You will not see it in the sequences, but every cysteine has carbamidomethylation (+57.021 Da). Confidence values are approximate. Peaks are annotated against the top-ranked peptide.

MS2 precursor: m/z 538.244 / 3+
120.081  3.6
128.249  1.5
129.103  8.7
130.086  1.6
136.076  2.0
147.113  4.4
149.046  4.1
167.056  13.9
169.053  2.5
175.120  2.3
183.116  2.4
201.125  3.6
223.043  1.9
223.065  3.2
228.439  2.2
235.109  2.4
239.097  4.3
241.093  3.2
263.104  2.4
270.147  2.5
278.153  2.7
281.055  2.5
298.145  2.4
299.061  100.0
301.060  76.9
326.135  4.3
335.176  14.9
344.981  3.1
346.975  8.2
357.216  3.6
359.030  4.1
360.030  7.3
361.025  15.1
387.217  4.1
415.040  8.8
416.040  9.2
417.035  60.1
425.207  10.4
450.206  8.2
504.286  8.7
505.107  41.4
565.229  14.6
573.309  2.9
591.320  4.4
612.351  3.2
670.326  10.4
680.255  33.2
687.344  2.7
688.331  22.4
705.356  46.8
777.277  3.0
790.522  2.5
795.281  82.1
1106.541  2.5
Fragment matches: 147.113 y1; 278.153 y2; 335.176 y3; 450.206 y4; 565.229 y5; 680.255 y6; 795.281 y7; 357.216 b3; 504.286 b4; 591.320 b5; 705.356 b6; 129.103 y1-H2O; 130.086 y1-NH3; 777.277 y7-H2O; 573.309 b5-H2O; 687.344 b6-H2O; 688.331 b6-NH3; 120.081 imm. F
Match: KLDFSNIDDDDGMK, 99%
Modified residues: none
Theoretical neutral mass: 1611.7087 Da
Backbone bonds with an ion: 11 of 13
Measured neutral mass: 1611.710 Da
Order not fixed by the main ion series: K1-D3

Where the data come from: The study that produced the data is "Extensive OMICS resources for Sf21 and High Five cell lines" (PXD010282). The study's record names Spodoptera frugiperda and Trichoplusia ni. The sample: strain: High Five; material: cells; extract: tryptic peptides, high pH reversed-phase prefractionated; method: MaxQuant Andromeda peak list, HCD FTMS. The peptides come from proteins digested with trypsin. Multiply charged fragments may be listed at their singly charged m/z, since the data were charge-deconvoluted.